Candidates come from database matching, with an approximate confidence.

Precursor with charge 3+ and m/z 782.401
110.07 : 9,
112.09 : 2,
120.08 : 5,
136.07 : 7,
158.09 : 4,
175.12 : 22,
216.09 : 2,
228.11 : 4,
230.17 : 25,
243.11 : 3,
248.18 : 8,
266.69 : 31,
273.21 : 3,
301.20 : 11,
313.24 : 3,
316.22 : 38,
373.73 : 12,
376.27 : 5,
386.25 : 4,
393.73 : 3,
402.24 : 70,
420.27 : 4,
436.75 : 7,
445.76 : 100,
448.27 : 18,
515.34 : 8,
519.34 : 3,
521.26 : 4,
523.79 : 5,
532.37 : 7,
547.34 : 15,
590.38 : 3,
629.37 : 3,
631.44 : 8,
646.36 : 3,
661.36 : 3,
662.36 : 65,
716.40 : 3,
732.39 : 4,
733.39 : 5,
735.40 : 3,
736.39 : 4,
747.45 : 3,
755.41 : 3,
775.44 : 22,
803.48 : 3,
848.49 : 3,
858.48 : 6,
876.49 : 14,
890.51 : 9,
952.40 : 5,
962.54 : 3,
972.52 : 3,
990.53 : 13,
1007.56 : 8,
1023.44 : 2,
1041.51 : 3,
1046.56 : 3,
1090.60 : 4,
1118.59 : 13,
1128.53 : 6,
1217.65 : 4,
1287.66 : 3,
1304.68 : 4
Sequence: (tmt)-AFVDLTNQVSC(triox)SGDVK(tmt)R
Assignment confidence: 90%
Alternatives: n/a
PTMs: a TMT 6/10/11-plex tag on the N-terminus, trioxidation on C11 and a TMT 6/10/11-plex tag on K16
Molecular formula: C93[13C]8H167N25[15N]2O34S
Backbone bonds with an ion: 16 of 16
From protein: Phosphoacetylglucosamine mutase (Pgm3, Q9CYR6)
Species: Mus musculus
Precursor neutral mass: 2344.181 Da
Stretches of unproven order: none
Ions assigned: 445.76 -> y6++ | 402.24 -> y5++ | 662.36 -> b4 | 316.22 -> y3++ | 266.69 -> y2++ | 230.17 -> cleaved tag | 775.44 -> b5 | 175.12 -> y1 | 448.27 -> b2 | 547.34 -> b3 | 876.49 -> b6 | 990.53 -> b7 | 1118.59 -> b8 | 373.73 -> y4++ | 301.20 -> b1 | 890.51 -> y6 | 515.34 -> y2-NH3 | 631.44 -> y3 | 532.37 -> y2 | 436.75 -> y6-H2O++ | 1128.53 -> y8 | 858.48 -> b6-H2O | 120.08 -> imm. F | 521.26 -> y7++ | 1217.65 -> b9 | 1090.60 -> a8 | 158.09 -> y1-NH3 | 1304.68 -> b10 | 420.27 -> a2 | 273.21 -> a1 | 803.48 -> y5 | 629.37 -> internal GDVK(tmt) | 972.52 -> b7-H2O | 848.49 -> a6 | 1041.51 -> y7 | 747.45 -> a5 | 519.34 -> a3 | 243.11 -> internal NQ | 1287.66 -> b10-NH3 | 962.54 -> a7 | 393.73 -> y5-NH3++ | 112.09 -> imm. R-NH3 | 216.09 -> internal TN

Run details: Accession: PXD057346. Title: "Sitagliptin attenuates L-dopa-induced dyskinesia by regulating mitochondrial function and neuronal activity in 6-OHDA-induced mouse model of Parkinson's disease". Sample source (organism): Mus musculus. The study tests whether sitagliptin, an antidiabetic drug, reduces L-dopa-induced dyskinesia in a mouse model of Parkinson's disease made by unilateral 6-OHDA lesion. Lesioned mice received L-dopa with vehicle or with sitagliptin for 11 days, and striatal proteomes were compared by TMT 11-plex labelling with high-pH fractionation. The sample: run type: fraction series; material: striatum; mixed conditions: vehicle + L-dopa and sitagliptin + L-dopa; fraction: fraction 03. Protein cleavage by trypsin. These are HCD spectra acquired on Orbitrap Exploris 240.